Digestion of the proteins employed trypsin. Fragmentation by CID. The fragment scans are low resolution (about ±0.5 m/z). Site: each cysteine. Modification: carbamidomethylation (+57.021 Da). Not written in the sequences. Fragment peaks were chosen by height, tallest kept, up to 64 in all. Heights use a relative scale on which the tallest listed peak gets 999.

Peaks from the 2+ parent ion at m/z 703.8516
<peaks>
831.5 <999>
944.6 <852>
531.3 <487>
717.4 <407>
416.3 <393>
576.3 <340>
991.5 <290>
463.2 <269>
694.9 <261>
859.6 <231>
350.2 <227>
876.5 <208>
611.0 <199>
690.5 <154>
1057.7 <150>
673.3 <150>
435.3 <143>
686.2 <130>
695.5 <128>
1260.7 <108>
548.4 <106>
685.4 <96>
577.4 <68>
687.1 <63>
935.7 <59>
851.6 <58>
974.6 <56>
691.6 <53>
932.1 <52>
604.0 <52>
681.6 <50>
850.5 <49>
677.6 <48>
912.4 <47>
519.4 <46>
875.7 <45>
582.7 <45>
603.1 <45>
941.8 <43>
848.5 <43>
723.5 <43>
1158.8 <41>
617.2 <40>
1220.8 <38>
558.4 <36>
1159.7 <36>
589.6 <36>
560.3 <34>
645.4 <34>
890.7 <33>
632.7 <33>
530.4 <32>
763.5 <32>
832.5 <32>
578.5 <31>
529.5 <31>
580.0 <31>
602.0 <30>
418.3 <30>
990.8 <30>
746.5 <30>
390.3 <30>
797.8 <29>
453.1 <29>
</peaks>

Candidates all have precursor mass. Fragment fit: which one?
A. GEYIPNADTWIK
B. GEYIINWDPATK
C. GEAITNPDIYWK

B: GEYIINWDPATK.

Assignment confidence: secure, 99%
Matched peaks: 350.2 b3+; 416.3 y4+; 435.3 a4+; 463.2 b4+; 529.5 y9++; 531.3 y5+; 548.4 a5+; 558.4 b5-H2O+; 576.3 b5+; 577.4 b5+ isotope; 611.0 y10++; 690.5 b6+; 691.6 b6+ isotope; 694.9 p-H2O++; 717.4 y6+; 831.5 y7+; 832.5 y7+ isotope; 848.5 a7+; 859.6 b7-NH3+; 876.5 b7+; 944.6 y8+; 974.6 b8-NH3+; 991.5 b8+; 1057.7 y9+; 1220.8 y10+; 1260.7 b11+